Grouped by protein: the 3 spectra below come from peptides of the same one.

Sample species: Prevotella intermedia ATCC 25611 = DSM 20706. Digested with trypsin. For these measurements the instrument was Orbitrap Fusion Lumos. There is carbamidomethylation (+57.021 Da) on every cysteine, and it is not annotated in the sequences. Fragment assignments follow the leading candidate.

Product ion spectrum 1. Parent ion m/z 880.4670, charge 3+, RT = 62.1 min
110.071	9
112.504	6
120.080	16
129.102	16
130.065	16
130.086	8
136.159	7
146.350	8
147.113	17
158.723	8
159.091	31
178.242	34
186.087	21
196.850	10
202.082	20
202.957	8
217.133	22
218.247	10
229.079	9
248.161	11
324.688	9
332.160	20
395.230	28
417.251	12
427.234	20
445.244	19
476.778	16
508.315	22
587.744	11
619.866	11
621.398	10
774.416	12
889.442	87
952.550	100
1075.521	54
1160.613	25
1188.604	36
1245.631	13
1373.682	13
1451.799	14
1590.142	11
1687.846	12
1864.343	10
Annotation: 120.080 F immonium; 129.102 y1-H2O; 130.086 y1-NH3; 147.113 y1; 159.091 W immonium; 186.087 int. GQ; 202.082 int. SN; 248.161 y2; 332.160 int. PFS; 395.230 y3; 445.244 int. IPFS; 476.778 y8^2+; 508.315 y4; 621.398 y5; 774.416 b6; 889.442 b7; 952.550 y8; 1075.521 b8; 1160.613 a9; 1188.604 b9; 1245.631 b10; 1373.682 b11; 1451.799 y13; 1687.846 b14
Assignment: IDREFIDWLGQSNIPFSIIFTK [confident]

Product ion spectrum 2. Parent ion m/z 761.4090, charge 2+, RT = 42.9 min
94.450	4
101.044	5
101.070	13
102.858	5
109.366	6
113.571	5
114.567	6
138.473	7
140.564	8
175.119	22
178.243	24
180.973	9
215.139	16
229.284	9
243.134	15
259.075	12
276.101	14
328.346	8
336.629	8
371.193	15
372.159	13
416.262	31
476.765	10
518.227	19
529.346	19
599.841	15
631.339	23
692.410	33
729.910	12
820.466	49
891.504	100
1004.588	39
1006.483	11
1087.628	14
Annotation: 101.070 Q immonium; 175.119 y1; 215.139 a2; 243.134 b2; 276.101 int. QM(+15.99); 371.193 b3; 416.262 y3; 518.227 b4; 529.346 y4; 692.410 y5; 820.466 y6; 891.504 y7; 1004.588 y8; 1087.628 y9-CH4SO
Assignment: LEQM(+15.99)IAQYILQR [confident]

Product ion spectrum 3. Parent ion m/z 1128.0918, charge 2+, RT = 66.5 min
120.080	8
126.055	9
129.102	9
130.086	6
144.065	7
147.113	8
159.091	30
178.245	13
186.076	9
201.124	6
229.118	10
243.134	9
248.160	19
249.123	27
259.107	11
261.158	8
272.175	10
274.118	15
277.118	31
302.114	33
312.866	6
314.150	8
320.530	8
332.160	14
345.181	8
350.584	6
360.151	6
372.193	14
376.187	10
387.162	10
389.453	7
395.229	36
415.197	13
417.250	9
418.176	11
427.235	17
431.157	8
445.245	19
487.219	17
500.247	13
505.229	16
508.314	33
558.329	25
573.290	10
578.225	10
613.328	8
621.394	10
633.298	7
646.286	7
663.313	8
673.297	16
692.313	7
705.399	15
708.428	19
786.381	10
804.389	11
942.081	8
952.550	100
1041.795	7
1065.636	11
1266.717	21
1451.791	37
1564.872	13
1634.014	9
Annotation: 120.080 F immonium; 129.102 y1-H2O; 130.086 y1-NH3; 147.113 y1; 159.091 W immonium; 201.124 int. SI; 229.118 int. ID; 248.160 y2; 249.123 a2; 259.107 b2-H2O; 261.158 int. FI; 274.118 int. DW-CO; 277.118 b2; 302.114 int. DW; 314.150 int. PFS-H2O; 332.160 int. PFS; 372.193 b3-H2O; 376.187 int. FID; 387.162 int. GQSN; 395.229 y3; 415.197 int. IDW; 445.245 int. IPFS; 487.219 b4-H2O; 505.229 b4; 508.314 y4; 558.329 int. PFSII; 621.394 y5; 673.297 b5-H2O; 705.399 int. PFSIIF; 708.428 y6; 786.381 b6-H2O; 804.389 b6; 952.550 y8; 1065.636 y9; 1266.717 y11; 1451.791 y13; 1564.872 y14
Assignment: EFIDWLGQSNIPFSIIFTK [confident]

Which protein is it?
Probable GTP-binding protein EngB (engB, A0A2D3LMQ0).

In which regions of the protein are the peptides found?
LEQMIAQYILQR (92-103), IDREFIDWLGQSNIPFSIIFTK (122-143), EFIDWLGQSNIPFSIIFTK (125-143).

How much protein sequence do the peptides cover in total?
The peptides include 34 of the 204 residues of the protein (17%).